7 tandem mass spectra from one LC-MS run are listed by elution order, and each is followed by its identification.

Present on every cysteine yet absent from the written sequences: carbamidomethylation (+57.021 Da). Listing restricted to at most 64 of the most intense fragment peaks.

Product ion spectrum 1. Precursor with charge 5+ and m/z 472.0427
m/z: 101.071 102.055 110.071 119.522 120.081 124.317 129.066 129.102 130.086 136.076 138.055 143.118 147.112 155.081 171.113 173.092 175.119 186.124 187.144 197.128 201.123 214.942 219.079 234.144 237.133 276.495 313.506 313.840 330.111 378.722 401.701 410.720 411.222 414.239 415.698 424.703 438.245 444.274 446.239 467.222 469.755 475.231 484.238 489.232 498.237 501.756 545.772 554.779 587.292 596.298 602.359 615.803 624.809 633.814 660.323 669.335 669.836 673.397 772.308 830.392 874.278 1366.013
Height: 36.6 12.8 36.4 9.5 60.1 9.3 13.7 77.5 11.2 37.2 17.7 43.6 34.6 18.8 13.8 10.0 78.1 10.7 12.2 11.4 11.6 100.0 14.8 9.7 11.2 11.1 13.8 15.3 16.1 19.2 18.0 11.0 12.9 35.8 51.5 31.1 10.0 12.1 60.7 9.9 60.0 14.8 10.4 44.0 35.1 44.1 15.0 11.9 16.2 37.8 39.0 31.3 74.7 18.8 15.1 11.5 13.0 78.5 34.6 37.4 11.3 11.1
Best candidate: EAPREQHFITGAQAM(ox)AEAVKR - confident
Precursor mass error: +0.7 ppm | Explained intensity: 59% | Bonds covered: 10 of 20 | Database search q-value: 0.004
Peak labels: y6 (673.40); y1 (175.12); b11-H2O^2 (624.81); y8^2 (446.24); immonium F (120.08); b7-H2O^2 (415.70); y9-NH3^2 (501.76); b8-H2O^2 (489.23); internal AV-CO (143.12); y5 (602.36); b10-H2O^2 (596.30); b7-H2O (830.39); immonium Q (101.07); immonium H (110.07); y8-CH4SO^2 (414.24); b8^2 (498.24); b7^2 (424.70); y7-CH4SO^2 (378.72); b11^2 (633.81); b12-H2O^2 (660.32); b9-H2O^2 (545.77); internal AM(ox) (219.08); internal AV (171.11); internal GA (129.07); b12^2+i (669.84); a1 (102.06); b9^2 (554.78); b12^2 (669.34); y7^2 (410.72); a2 (173.09)

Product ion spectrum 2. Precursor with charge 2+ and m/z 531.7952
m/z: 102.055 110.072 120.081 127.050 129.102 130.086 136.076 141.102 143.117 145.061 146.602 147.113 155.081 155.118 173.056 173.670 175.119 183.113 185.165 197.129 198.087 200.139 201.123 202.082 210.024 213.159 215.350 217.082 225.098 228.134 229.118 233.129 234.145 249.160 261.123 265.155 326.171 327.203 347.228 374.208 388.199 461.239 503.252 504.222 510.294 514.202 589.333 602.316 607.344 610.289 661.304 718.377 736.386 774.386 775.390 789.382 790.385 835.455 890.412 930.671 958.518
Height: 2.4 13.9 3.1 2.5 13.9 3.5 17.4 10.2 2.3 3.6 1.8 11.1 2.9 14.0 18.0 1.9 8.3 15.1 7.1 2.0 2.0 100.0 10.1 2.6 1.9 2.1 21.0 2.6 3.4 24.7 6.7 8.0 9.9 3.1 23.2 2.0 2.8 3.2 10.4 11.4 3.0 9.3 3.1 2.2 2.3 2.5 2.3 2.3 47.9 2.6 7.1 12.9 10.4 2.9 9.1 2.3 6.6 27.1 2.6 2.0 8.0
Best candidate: NIVEPYISK - confident
Precursor mass error: +0.1 ppm | Explained intensity: 69% | Bonds covered: 7 of 8 | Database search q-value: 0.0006
Peak labels: a2 (200.14); y5 (607.34); y7 (835.46); b2 (228.13); internal PY (261.12); immonium Y (136.08); internal IS-H2O (183.11); y1-H2O (129.10); y6-H2O (718.38); internal PYI (374.21); y1 (147.11); y6 (736.39); y3 (347.23); internal IS (201.12); y2 (234.15); internal PYIS (461.24); internal PY-CO (233.13); internal IV-CO (185.17); internal VE (229.12); y1-NH3 (130.09); b3 (327.20); internal EPYI (503.25); internal VEP (326.17); immonium E (102.06); y5-H2O (589.33); y4 (510.29); internal IV (213.16)

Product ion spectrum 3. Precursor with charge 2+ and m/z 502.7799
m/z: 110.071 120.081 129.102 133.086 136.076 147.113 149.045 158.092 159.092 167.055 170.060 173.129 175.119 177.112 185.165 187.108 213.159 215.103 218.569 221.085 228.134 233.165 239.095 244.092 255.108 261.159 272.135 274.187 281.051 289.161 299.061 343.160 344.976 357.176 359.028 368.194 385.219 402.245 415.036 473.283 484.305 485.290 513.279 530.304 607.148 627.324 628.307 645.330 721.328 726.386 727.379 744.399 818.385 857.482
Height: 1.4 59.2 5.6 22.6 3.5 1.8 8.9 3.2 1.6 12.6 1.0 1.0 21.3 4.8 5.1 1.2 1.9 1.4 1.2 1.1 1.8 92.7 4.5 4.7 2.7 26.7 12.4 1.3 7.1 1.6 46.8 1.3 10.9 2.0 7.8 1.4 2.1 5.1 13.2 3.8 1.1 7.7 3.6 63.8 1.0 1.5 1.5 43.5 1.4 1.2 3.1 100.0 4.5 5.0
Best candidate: FIVDGALNR - confident
Precursor mass error: +0.2 ppm | Explained intensity: 72% | Bonds covered: 8 of 8 | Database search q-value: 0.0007
Peak labels: y7 (744.40); a2 (233.17); y5 (530.30); immonium F (120.08); y6 (645.33); b2 (261.16); y1 (175.12); y2-NH3 (272.14); internal IV-CO (185.17); y3 (402.25); y8 (857.48); internal DGA (244.09); y4 (473.28); y5-NH3 (513.28); y1-NH3 (158.09); y7-NH3 (727.38); y3-NH3 (385.22); internal DGAL (357.18); internal IV (213.16); internal LN (228.13); y2 (289.16); y6-NH3 (628.31); y6-H2O (627.32); internal VD (215.10); internal VDGA (343.16); internal VD-CO (187.11); y7-H2O (726.39)

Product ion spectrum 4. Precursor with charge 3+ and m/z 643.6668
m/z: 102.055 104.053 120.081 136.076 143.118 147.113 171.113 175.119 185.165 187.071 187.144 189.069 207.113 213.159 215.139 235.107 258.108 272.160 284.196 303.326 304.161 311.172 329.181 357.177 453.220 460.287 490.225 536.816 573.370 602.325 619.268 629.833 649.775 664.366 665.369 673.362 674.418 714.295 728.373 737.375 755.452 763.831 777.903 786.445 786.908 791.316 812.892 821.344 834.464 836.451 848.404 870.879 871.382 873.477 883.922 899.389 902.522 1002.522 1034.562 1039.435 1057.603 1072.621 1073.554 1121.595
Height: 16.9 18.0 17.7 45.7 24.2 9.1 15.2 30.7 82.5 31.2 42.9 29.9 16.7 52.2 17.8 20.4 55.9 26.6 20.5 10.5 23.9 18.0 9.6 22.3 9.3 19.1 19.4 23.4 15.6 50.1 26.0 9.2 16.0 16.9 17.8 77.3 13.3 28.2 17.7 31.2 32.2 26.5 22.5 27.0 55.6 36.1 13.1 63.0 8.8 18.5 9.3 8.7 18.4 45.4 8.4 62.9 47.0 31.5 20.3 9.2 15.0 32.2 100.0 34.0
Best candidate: AEGVVSAGHSGATMTLATLR - confident
Precursor mass error: +0.0 ppm | Explained intensity: 23% | Bonds covered: 10 of 19 | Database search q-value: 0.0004
Peak labels: b3 (258.11); y16^2 (786.91); y11 (1121.60); y15^2 (737.38); y1 (175.12); y16-H2O^2 (777.90); b4 (357.18); y10 (1034.56); y4 (460.29); y17^2 (836.45); immonium M (104.05); y15-H2O^2 (728.37); immonium E (102.06); y5 (573.37); y6 (674.42); a4 (329.18); y12^2 (629.83)

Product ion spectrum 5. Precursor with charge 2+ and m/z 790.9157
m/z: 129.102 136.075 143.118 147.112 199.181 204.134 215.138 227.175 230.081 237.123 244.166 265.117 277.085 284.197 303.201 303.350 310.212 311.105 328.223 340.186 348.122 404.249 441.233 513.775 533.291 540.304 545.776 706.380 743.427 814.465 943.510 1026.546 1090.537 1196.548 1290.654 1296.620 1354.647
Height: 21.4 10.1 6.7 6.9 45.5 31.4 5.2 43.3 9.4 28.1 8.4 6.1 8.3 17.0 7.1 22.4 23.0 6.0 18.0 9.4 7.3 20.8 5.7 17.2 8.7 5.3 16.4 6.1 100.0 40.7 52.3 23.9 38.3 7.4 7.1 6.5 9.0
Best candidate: LLTYM(ox)EAPLETVGK - confident
Precursor mass error: +0.1 ppm | Explained intensity: 88% | Bonds covered: 11 of 13 | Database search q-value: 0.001
Peak labels: y7 (743.43); y9 (943.51); a2 (199.18); b2 (227.18); y8 (814.47); y10 (1090.54); y2 (204.13); internal TY-CO (237.12); y10-CH4SO (1026.55); b3-H2O (310.21); y1-H2O (129.10); y4 (404.25); b3 (328.22); y10-CH4SO^2 (513.78); y10^2 (545.78); immonium Y (136.08); internal PLE (340.19); y12 (1354.65); y5 (533.29); internal M(ox)E (277.09); internal M(ox)EA (348.12); y3 (303.20); y12-CH4SO (1290.65); y1 (147.11); internal TY (265.12); internal YM(ox) (311.11); internal PLET (441.23); internal PLETV (540.30); internal LT (215.14)

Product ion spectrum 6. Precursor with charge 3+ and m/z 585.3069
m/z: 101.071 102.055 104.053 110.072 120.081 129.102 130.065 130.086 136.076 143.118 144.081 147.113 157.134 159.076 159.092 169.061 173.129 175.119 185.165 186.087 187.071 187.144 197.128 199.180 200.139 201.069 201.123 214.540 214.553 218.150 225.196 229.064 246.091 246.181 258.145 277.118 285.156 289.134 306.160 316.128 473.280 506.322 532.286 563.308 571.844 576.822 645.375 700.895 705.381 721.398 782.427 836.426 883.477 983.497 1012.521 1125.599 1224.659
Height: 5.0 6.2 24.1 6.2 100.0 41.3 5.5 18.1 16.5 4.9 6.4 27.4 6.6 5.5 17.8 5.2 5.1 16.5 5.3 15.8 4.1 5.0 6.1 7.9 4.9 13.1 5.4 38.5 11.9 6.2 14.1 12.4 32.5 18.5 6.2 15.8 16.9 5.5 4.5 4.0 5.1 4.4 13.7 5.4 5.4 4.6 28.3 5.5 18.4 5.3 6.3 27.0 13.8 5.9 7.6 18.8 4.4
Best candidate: MNVGQVLETHLGWAAK - confident
Precursor mass error: +0.4 ppm | Explained intensity: 45% | Bonds covered: 11 of 15 | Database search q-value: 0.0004
Peak labels: y1-H2O (129.10); b2 (246.09); y6 (645.38); y1 (147.11); immonium M (104.05); y10 (1125.60); y13^2 (705.38); y1-NH3 (130.09); immonium W (159.09); internal VGQ (285.16); y8 (883.48); y5 (532.29); b2-NH3 (229.06); y9 (1012.52); y7 (782.43); y2 (218.15); immonium E (102.06); immonium H (110.07); y2-NH3 (201.12); y10^2 (563.31); immonium Q (101.07); y2-H2O (200.14); y11 (1224.66)

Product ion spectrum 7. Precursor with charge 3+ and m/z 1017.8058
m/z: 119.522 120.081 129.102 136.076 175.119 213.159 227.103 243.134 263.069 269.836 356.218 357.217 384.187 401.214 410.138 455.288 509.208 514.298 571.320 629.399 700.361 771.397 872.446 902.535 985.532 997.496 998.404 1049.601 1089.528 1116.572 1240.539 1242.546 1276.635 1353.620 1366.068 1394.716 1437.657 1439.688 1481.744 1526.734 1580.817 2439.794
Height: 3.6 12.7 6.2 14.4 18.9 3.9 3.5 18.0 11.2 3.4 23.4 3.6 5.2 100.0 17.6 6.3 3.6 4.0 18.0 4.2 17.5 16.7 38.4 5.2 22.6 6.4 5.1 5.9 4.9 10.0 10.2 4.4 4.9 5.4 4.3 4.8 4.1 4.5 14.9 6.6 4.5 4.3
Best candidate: TAYDVTM(ox)EALEIGGFSSM(ox)MITAEGIPER - probable
Precursor mass error: +1.1 ppm | Explained intensity: 71% | Bonds covered: 13 of 27 | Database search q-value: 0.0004
Peak labels: y3 (401.21); y8 (872.45); internal LEI (356.22); y9 (985.53); y1 (175.12); internal LE (243.13); y5 (571.32); y6 (700.36); y7 (771.40); immonium Y (136.08); immonium F (120.08); b11 (1240.54); y10 (1116.57); b12 (1353.62); y3-NH3 (384.19); b9 (998.40); y13 (1437.66); y4 (514.30); internal PE (227.10)

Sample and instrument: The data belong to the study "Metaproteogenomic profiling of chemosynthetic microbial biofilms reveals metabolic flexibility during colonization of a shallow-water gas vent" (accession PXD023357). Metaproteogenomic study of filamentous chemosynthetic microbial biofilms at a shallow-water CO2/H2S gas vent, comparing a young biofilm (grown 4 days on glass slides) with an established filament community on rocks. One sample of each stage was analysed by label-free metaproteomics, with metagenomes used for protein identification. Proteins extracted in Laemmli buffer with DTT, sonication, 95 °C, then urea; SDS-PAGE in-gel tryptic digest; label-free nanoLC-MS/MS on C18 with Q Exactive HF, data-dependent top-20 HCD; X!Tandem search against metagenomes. Recorded for this sample: organism: microbial mat metagenome (Epsilon- and Gammaproteobacteria); material: filamentous microbial biofilm; setting: shallow-water marine gas vent, about 3 m depth; extract: total protein, Laemmli buffer and urea, in-gel trypsin digest; method: label-free nanoLC-MS/MS, C18, Q Exactive HF, data-dependent acquisition. The digestion used trypsin.